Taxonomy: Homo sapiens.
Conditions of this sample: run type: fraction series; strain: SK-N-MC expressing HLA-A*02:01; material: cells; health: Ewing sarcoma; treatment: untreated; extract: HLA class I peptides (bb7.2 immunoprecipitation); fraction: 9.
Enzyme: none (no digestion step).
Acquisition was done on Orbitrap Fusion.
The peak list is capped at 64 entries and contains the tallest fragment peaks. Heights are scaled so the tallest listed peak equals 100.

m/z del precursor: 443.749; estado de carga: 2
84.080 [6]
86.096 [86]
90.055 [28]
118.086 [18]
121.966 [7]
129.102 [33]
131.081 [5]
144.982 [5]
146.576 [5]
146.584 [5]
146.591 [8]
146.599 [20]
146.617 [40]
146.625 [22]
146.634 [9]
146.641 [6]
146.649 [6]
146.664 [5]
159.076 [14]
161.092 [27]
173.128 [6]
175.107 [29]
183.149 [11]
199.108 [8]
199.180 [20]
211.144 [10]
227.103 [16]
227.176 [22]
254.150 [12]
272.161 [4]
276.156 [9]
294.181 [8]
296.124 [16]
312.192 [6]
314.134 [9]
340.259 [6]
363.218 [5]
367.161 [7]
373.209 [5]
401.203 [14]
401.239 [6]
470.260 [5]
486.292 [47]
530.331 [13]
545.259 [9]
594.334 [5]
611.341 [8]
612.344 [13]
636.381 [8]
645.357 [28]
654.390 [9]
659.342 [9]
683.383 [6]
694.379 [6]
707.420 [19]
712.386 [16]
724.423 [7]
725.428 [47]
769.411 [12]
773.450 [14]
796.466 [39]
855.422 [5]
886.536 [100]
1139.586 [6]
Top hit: ASIEPLTGV
Confidence: confident, 99%
Modifications: none
Elemental formula: C39H67N9O14
Calculated mass: 885.4807 Da
Intensity explained: 29%
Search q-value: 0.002
Source protein: Cullin-7 (CUL7, Q14999)
Protein's organism: Homo sapiens
Neutral mass: 885.483 Da
Residues the ladder does not order: A1-S2, P5-L6
Fragment annotation: {"y1": 118.086, "y2": 175.107, "y3": 276.156, "y5": 486.292, "b2": 159.076, "b3": 272.161, "b4": 401.203, "b6": 611.341, "b7": 712.386, "b8": 769.411, "b3-H2O": 254.150, "b7-H2O": 694.379, "a2": 131.081, "a4": 373.209, "int. PLT-H2O": 294.181, "int. PLT": 312.192, "L/I immonium": 86.096}